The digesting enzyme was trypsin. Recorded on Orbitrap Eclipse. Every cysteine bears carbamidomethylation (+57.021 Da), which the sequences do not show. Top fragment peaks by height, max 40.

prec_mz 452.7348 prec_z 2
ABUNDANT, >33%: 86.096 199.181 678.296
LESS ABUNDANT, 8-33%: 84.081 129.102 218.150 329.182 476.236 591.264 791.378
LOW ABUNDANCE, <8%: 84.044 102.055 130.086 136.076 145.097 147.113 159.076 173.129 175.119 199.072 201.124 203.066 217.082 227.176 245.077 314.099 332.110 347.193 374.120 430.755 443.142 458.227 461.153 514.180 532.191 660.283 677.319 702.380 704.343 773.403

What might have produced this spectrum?
IISN[Deamidated]EEAK
Confidence: 0.99

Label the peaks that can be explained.
imm. E-H2O = 84.044; imm. K-NH3 = 84.081; imm. L/I = 86.096; imm. E = 102.055; y1-H2O = 129.102; y1-NH3 = 130.086; y1 = 147.113; a2 = 199.181; y2-NH3 = 201.124; internal SN[Deamidated] = 203.066; internal N[Deamidated]E-CO = 217.082; y2 = 218.150; b2 = 227.176; internal N[Deamidated]E = 245.077; internal SN[Deamidated]E-H2O = 314.099; y3-H2O = 329.182; internal SN[Deamidated]E = 332.110; y3 = 347.193; internal N[Deamidated]EE = 374.120; y4-H2O = 458.227; internal SN[Deamidated]EE = 461.153; y4 = 476.236; y5 = 591.264; y6-H2O = 660.283; y6 = 678.296; y7 = 791.378

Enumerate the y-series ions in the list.
y1, y2, y3, y4, y5, y6 and y7.

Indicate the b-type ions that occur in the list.
b2.

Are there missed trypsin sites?
It has none.